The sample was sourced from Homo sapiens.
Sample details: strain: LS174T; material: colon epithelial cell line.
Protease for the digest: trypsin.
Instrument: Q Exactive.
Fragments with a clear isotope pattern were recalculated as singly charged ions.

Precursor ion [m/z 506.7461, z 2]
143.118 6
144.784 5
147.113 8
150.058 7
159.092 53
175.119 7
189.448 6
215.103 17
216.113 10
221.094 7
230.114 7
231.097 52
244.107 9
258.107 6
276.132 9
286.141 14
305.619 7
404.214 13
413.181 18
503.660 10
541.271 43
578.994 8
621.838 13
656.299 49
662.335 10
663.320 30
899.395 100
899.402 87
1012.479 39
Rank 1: LGWDHQEK - confident
Modified residues: none | Formula: C45H65N13O14 | Theoretical neutral mass: 1011.4774 Da | Precursor mass error: +0.2 ppm | Explained intensity: 54% | Source protein: Src substrate cortactin (CTTN, Q14247) | Specificity: one end was not made by the enzyme
Assigned peaks:
* 899.402 = y7
* 159.092 = immonium W
* 656.299 = y5
* 541.271 = y4
* 1012.479 = precursor
* 413.181 = y6-NH3++
* 404.214 = y3
* 216.113 = internal-GW-CO
* 244.107 = internal-GW
* 147.113 = y1
* 230.114 = internal-QE-CO
* 143.118 = a2
* 258.107 = internal-QE